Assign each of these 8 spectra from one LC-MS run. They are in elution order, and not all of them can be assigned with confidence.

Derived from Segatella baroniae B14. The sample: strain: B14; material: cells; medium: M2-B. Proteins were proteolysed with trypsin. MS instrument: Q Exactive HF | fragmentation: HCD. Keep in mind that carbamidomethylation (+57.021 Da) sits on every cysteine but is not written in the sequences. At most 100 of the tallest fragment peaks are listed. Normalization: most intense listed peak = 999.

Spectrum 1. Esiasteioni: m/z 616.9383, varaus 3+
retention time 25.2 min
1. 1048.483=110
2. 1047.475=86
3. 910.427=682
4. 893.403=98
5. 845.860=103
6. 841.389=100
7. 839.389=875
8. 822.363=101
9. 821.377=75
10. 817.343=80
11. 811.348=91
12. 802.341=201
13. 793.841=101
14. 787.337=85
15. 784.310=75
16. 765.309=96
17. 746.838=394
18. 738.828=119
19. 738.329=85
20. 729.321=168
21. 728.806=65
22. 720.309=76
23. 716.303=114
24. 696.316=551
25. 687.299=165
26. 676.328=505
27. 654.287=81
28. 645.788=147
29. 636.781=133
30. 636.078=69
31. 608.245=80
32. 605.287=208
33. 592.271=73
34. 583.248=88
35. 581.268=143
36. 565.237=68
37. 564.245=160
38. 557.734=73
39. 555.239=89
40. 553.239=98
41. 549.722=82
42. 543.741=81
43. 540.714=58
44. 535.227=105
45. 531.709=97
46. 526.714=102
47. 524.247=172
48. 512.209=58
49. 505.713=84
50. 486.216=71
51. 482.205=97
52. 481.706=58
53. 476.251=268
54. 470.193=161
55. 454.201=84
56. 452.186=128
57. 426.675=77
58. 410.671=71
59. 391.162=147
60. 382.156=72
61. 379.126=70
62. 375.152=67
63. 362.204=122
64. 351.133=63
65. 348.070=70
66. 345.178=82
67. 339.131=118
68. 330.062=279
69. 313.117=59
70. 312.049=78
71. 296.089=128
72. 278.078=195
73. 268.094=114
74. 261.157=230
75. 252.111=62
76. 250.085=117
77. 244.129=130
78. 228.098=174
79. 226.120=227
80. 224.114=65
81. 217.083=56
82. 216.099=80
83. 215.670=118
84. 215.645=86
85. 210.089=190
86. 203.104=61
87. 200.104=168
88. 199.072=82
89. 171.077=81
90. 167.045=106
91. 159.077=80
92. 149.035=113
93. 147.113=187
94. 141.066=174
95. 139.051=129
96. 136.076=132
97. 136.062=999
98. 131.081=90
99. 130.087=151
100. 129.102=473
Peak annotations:
- 147.113: y1 +K
- 261.157: y2 +N
- 131.081: y2++
- 362.204: y3 +T
- 476.251: y4 +N
- 605.287: y5 +E
- 676.328: y6 +A
- 839.389: y7 +Y
- 910.427: y8 +A
- 1047.475: y9 +H
- 524.247: y9++
- 581.268: y10++ +N
- 645.788: y11++ +E
- 696.316: y12++ +T
- 746.838: y13++ +T
- 811.348: y14++ +E
- 845.860: y15++ +S[Dehydrated]
- 564.245: y15+++
- 159.077: b2 +GT
- 228.098: b3 +S[Dehydrated]
- 470.193: b9++
- 505.713: b10++ +A
- 129.102: y1-H2O
- 130.087: y1-NH3
- 244.129: y2-NH3
- 345.178: y3-NH3
- 821.377: y7-H2O
- 822.363: y7-NH3
- 893.403: y8-NH3
- 636.781: y11-H2O++
- 687.299: y12-H2O++
- 738.329: y13-NH3++
- 802.341: y14-H2O++
- 141.066: b2-H2O
- 210.089: b3-H2O
- 339.131: b4-H2O
- 784.310: b8-H2O
- 200.104: a3
- 171.077: int. TS[Dehydrated]
- 199.072: int. S[Dehydrated]E
- 203.104: int. TT
- 216.099: int. NT
- 224.114: int. NH-CO
- 252.111: int. NH
- 452.186: int. ENHA
- 136.076: Y immonium
- 738.828: y13-NH3++ iso1
- 1048.483: y9 iso1
Putative IDs: {"GTS[Dehydrated]ETTENHAYAENTNK": "50%", "GTSE[Dehydrated]TTENHAYAENTNK": "20%", "GT[Dehydrated]SETTENHAYAENTNK": "15%", "other": "15%"}
From protein: Outer membrane protein (PBR_0732, D8DT53)

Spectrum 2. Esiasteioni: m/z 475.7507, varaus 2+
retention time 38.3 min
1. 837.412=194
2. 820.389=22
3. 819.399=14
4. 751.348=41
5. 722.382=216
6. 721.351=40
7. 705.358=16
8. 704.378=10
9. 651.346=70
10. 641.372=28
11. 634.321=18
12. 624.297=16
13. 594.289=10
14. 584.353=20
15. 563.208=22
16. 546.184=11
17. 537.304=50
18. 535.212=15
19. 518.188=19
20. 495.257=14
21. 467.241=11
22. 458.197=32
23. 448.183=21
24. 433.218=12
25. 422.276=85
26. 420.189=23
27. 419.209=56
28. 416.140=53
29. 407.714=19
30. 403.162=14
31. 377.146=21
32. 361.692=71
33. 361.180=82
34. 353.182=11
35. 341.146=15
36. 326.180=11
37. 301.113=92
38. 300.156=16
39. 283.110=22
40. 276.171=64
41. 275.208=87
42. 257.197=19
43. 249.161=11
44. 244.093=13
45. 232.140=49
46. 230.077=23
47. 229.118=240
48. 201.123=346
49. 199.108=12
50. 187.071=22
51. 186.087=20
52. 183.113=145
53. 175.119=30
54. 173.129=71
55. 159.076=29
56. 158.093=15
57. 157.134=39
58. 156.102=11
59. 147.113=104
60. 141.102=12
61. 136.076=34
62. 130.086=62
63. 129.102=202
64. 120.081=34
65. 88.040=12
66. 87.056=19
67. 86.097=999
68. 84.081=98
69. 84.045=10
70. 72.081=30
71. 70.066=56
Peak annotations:
- 147.113: y1 +K
- 275.208: y2 +K
- 422.276: y3 +F
- 537.304: y4 +D
- 651.346: y5 +N
- 326.180: y5++
- 722.382: y6 +A
- 361.692: y6++
- 837.412: y7 +D
- 419.209: y7++
- 229.118: b2 +LD
- 300.156: b3 +A
- 129.102: y1-H2O
- 130.086: y1-NH3
- 257.197: y2-H2O
- 634.321: y5-NH3
- 704.378: y6-H2O
- 705.358: y6-NH3
- 353.182: y6-NH3++
- 819.399: y7-H2O
- 820.389: y7-NH3
- 201.123: a2
- 467.241: precursor-NH3++
- 158.093: int. AN-CO
- 159.076: int. DA-CO
- 186.087: int. AN
- 187.071: int. DA
- 230.077: int. ND
- 276.171: int. FK
- 301.113: int. DAN
- 377.146: int. NDF
- 416.140: int. DAND
- 448.183: int. ANDF
- 84.081: K-NH3 immonium
- 86.097: L/I immonium
- 87.056: N immonium
- 88.040: D immonium
- 120.081: F immonium
Putative IDs: {"LDANDFKK": "99%"}
Chemical formula: C42H67N11O14; From protein: MotA/TolQ/ExbB proton channel family protein (PBR_1102, D8E012); Peptide ends: one end was not made by the enzyme

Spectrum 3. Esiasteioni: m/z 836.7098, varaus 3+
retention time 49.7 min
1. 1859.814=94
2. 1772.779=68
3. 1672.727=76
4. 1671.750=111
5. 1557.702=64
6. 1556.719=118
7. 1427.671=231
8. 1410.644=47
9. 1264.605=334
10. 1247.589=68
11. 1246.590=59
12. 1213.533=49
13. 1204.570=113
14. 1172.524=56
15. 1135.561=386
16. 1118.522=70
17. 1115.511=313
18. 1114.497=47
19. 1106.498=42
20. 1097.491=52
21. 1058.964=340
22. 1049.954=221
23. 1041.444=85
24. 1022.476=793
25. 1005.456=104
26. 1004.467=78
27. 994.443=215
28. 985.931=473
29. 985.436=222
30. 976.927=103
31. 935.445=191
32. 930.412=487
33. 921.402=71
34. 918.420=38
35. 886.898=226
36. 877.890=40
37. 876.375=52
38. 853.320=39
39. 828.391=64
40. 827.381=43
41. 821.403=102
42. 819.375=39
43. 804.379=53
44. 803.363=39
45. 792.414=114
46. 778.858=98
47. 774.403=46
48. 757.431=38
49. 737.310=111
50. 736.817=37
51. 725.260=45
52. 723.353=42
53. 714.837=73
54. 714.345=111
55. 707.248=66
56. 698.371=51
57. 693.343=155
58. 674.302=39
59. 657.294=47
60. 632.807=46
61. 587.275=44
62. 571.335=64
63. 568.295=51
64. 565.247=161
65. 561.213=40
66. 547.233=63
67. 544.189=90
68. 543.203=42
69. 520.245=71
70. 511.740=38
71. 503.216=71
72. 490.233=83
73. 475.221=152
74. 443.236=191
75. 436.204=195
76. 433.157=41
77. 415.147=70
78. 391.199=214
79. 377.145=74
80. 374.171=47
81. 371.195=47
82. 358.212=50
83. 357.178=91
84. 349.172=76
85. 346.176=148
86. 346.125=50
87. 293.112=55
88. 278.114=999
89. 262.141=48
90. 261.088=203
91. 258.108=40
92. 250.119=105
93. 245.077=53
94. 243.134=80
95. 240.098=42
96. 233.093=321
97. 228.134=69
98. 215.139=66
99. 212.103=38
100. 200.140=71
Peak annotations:
- 262.141: y2 +DK
- 349.172: y3 +S
- 436.204: y4 +S
- 565.247: y5 +E
- 693.343: y6 +K
- 821.403: y7 +Q
- 935.445: y8 +N
- 1022.476: y9 +S
- 511.740: y9++
- 1135.561: y10 +I
- 1264.605: y11 +E
- 632.807: y11++
- 1427.671: y12 +Y
- 714.345: y12++
- 1556.719: y13 +E
- 778.858: y13++
- 1671.750: y14 +D
- 1772.779: y15 +T
- 886.898: y15++
- 1859.814: y16 +S
- 930.412: y16++
- 994.443: y17++ +Q
- 1058.964: y18++ +E
- 1115.511: y19++ +L
- 1172.524: y20++ +N
- 278.114: b2 +YN
- 391.199: b3 +L
- 520.245: b4 +E
- 547.233: y5-H2O
- 804.379: y7-NH3
- 918.420: y8-NH3
- 1004.467: y9-H2O
- 1005.456: y9-NH3
- 1246.590: y11-H2O
- 1247.589: y11-NH3
- 1410.644: y12-NH3
- 877.890: y15-H2O++
- 921.402: y16-H2O++
- 985.436: y17-H2O++
- 985.931: y17-NH3++
- 1049.954: y18-H2O++
- 1106.498: y19-H2O++
- 261.088: b2-NH3
- 374.171: b3-NH3
- 503.216: b4-NH3
- 1114.497: b19-H2O++
- 250.119: a2
- 200.140: int. NL-CO
- 215.139: int. LE-CO
- 228.134: int. NL
- 240.098: int. EQ-H2O
- 243.134: int. LE
- 245.077: int. DE
- 258.108: int. EQ
- 293.112: int. EY
- 346.125: int. TDE
- 357.178: int. NLE
- 371.195: int. LEQ
- 433.157: int. STDE
Putative IDs: {"YNLEQSTDEYEISNQKESSDK as its M+1 isotope": "99%"}
Chemical formula: C104H159N27O45; From protein: SusD/RagB family protein (PBR_0284, D8DV05)

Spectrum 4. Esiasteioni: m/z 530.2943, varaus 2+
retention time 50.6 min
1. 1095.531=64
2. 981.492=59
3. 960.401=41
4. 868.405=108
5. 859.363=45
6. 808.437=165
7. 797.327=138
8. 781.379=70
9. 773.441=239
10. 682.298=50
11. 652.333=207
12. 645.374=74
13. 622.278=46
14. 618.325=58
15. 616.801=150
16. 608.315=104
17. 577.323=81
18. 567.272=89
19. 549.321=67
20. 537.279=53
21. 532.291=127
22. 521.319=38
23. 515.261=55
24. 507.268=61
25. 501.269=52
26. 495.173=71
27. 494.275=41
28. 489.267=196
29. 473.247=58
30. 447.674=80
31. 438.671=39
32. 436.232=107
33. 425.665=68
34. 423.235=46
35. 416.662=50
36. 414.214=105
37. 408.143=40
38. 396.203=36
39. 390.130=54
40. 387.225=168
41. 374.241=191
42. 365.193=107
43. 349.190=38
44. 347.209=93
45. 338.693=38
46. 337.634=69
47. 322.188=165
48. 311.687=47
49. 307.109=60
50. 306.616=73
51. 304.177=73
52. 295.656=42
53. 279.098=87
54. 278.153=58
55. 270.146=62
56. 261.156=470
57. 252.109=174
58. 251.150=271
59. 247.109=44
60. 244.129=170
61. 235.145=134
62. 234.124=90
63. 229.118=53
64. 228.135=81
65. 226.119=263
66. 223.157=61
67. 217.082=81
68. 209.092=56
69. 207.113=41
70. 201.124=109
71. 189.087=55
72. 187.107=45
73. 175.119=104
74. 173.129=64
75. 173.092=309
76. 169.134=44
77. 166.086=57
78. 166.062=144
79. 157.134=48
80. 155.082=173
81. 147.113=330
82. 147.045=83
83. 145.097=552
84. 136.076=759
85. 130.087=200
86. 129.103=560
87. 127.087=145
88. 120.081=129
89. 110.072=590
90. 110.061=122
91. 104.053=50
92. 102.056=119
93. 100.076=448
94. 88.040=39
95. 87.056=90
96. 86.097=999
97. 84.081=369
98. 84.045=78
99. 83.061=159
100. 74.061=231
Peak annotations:
- 175.119: y1 +R
- 532.291: y4 +PPY
- 645.374: y5 +L
- 808.437: y6 +Y
- 473.247: y7++ +H
- 251.150: b2 +IH
- 414.214: b3 +Y
- 515.261: y4-NH3
- 396.203: b3-H2O
- 223.157: a2
- 86.097: L/I immonium
- 110.072: H immonium
- 136.076: Y immonium
Putative IDs: {"IHYLPPYR as its M+1 isotope": "70%", "other": "30%"}

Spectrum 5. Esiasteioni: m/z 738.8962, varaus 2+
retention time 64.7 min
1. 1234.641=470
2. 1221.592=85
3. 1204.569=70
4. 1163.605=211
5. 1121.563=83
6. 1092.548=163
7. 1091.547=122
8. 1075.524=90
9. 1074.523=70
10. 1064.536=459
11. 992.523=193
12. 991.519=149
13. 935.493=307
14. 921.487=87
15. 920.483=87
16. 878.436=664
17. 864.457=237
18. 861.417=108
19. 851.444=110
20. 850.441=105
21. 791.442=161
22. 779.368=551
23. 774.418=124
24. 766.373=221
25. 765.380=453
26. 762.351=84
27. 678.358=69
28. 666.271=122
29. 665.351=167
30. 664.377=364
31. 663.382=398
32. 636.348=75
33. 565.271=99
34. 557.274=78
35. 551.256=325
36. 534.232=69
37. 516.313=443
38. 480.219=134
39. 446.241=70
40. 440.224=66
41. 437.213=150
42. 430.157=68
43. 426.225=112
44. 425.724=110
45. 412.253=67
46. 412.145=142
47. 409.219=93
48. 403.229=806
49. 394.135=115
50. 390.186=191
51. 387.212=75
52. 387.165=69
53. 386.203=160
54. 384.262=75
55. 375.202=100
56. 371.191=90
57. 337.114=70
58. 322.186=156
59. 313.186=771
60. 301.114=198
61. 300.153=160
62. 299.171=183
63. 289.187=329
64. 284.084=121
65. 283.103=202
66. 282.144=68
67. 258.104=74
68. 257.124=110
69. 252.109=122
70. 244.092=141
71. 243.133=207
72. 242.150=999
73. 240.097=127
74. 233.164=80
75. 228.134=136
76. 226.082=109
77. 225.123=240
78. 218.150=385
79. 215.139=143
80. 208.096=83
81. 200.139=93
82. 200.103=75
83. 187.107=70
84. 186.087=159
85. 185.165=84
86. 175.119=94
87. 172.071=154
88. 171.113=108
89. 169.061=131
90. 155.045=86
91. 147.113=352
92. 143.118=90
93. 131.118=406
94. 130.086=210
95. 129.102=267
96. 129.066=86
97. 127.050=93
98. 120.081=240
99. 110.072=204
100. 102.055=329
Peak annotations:
- 175.119: y1 +R
- 322.186: y2 +F
- 565.271: y4 +NE
- 678.358: y5 +I
- 765.380: y6 +S
- 864.457: y7 +V
- 935.493: y8 +A
- 1064.536: y9 +E
- 1163.605: y10 +V
- 1234.641: y11 +A
- 242.150: b2 +LQ
- 313.186: b3 +A
- 412.253: b4 +V
- 225.123: b2-NH3
- 384.262: a4
- 282.144: int. AVE-H2O
- 299.171: int. QAV
- 300.153: int. AVE
- 371.191: int. AVEA
- 102.055: E immonium
- 120.081: F immonium
Putative IDs: {"LQAVEAVSINEFR as its M+1 isotope": "99%"}
Chemical formula: C65H106N18O21; From protein: Nucleic acid-binding domain protein (PBR_2165, D8DWT7)

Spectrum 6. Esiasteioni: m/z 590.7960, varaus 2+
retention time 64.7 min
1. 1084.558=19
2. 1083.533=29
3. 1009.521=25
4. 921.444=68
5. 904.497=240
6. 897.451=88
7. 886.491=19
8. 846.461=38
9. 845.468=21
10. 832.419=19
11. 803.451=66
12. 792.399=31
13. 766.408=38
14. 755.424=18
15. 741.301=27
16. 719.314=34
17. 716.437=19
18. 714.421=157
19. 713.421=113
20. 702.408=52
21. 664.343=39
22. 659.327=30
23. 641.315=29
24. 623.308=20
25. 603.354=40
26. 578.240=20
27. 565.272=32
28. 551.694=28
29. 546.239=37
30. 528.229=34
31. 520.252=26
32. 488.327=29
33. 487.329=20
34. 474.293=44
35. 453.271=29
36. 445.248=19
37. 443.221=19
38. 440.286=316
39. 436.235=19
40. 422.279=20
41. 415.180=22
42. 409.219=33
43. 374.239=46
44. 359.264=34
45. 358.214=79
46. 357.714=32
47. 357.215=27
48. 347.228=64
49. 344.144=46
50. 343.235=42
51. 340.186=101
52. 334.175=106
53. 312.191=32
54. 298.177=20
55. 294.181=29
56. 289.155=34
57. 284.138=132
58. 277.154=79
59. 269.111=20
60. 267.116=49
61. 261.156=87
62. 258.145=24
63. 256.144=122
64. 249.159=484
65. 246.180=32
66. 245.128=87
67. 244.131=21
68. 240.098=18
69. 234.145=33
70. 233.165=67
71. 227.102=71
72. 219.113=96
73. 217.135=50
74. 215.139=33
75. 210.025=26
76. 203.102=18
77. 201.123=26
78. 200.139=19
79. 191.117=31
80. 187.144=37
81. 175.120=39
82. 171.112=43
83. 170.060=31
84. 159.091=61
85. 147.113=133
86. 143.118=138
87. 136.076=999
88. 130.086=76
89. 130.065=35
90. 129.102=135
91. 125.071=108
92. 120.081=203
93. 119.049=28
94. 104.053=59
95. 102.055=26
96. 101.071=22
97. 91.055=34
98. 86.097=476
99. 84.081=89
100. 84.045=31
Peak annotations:
- 147.113: y1 +K
- 246.180: y2 +V
- 343.235: y3 +P
- 440.286: y4 +P
- 603.354: y5 +Y
- 766.408: y6 +Y
- 897.451: y7 +M
- 1083.533: y8 +W
- 284.138: b2 +PW
- 415.180: b3 +M
- 578.240: b4 +Y
- 741.301: b5 +Y
- 129.102: y1-H2O
- 130.086: y1-NH3
- 256.144: a2
- 294.181: int. PPV
- 84.081: K-NH3 immonium
- 104.053: M immonium
- 136.076: Y immonium
- 159.091: W immonium
Putative IDs: {"PWMYYPPVK": "99%"}
Chemical formula: C60H81N11O12S; From protein: BNR/Asp-box repeat domain protein (PBR_0538, D8DZS3); Peptide ends: one end was not made by the enzyme

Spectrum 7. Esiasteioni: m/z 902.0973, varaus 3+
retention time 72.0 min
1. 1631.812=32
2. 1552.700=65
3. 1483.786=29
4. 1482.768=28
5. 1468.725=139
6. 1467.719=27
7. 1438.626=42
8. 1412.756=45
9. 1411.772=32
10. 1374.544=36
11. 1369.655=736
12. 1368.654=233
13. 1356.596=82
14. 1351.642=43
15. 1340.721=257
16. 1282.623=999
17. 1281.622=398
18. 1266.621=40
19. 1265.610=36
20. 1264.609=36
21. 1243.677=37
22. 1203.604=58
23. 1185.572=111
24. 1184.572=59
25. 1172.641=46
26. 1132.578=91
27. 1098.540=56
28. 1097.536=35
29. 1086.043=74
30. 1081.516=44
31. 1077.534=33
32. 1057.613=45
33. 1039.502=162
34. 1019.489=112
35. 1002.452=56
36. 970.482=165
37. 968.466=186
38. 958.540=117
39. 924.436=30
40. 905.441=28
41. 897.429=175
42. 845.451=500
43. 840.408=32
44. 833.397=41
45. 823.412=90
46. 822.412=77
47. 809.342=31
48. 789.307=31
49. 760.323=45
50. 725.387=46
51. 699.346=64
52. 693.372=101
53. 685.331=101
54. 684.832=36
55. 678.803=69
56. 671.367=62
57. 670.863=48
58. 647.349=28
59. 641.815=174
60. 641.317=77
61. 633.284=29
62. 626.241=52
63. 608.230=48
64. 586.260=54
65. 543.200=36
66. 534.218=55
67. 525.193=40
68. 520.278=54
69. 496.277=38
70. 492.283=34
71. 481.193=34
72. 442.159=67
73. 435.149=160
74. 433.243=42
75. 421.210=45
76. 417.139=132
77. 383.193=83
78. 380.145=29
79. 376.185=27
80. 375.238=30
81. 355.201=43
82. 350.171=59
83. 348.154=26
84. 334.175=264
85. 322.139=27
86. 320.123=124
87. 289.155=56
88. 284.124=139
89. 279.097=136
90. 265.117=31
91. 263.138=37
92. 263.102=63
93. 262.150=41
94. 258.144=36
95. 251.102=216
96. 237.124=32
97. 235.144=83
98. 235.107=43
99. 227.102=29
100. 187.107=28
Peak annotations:
- 725.387: y6
- 840.408: y7 +D
- 897.429: y8 +G
- 968.466: y9 +A
- 1039.502: y10 +A
- 1266.621: y12 +NL
- 924.436: y17++
- 1086.043: y20++ +PII
- 263.102: b2 +[Formyl]-SF
- 320.123: b3 +G
- 435.149: b4 +D
- 534.218: b5 +V
- 1552.700: b14
- 833.397: b15++ +L
- 1077.534: y20-NH3++
- 1184.572: y22-NH3++
- 417.139: b4-H2O
- 235.107: a2
Putative IDs: {"[Formyl]-SFGDVPIIHNNSENLAAGDYNTLSK": "55%", "S[Formyl]FGDVPIIHNNSENLAAGDYNTLSK": "30%"}
From protein: Putative lipoprotein (PBR_0364, D8DY15)

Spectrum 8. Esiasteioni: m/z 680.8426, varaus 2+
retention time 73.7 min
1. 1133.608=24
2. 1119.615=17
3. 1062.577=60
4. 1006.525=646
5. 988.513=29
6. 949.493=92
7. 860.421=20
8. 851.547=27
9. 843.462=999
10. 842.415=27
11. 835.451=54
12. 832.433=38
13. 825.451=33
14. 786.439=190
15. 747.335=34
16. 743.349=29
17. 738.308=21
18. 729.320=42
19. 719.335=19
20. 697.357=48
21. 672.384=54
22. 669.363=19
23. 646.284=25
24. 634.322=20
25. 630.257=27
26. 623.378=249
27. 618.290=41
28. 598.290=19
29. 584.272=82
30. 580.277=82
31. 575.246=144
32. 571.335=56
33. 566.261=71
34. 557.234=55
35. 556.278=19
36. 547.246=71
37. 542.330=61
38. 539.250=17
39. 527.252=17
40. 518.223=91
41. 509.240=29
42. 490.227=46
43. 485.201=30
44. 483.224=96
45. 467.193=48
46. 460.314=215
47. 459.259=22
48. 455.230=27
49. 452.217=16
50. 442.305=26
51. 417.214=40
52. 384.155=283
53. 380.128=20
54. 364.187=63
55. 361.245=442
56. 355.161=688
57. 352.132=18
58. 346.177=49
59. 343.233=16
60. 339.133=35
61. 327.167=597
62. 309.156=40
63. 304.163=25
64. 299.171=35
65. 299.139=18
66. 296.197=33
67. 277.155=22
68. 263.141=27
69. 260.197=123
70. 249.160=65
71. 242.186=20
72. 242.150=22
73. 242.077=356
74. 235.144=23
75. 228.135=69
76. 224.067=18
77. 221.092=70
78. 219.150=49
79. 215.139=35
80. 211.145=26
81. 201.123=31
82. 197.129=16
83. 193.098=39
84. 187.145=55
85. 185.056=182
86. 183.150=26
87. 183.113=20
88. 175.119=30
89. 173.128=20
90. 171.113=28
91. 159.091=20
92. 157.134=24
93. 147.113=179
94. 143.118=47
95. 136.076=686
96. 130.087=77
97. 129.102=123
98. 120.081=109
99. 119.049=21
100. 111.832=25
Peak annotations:
- 147.113: y1 +K
- 260.197: y2 +L
- 361.245: y3 +T
- 460.314: y4 +V
- 623.378: y5 +Y
- 786.439: y6 +Y
- 843.462: y7 +G
- 1006.525: y8 +Y
- 1119.615: y9 +L
- 185.056: b2 +SN[Ammonia-loss]
- 242.077: b3 +G
- 355.161: b4 +L
- 518.223: b5 +Y
- 575.246: b6 +G
- 738.308: b7 +Y
- 129.102: y1-H2O
- 130.087: y1-NH3
- 242.186: y2-H2O
- 343.233: y3-H2O
- 442.305: y4-H2O
- 825.451: y7-H2O
- 988.513: y8-H2O
- 224.067: b3-H2O
- 557.234: b6-H2O
- 327.167: a4
- 490.227: a5
- 143.118: int. GL-CO
- 171.113: int. GL
- 173.128: int. VT-CO
- 183.113: int. VT-H2O
- 187.145: int. TL-CO
- 193.098: int. YG-CO
- 197.129: int. TL-H2O
- 201.123: int. VT
- 215.139: int. TL
- 221.092: int. YG
- 235.144: int. YV-CO
- 249.160: int. LY-CO
- 263.141: int. YV
- 277.155: int. LY
- 346.177: int. YVT-H2O
- 364.187: int. YVT
- 384.155: int. YGY
- 483.224: int. GYYV
- 527.252: int. YYVT
- 136.076: Y immonium
Putative IDs: {"SN[Ammonia-loss]GLYGYYVTLK": "75%", "other": "25%"}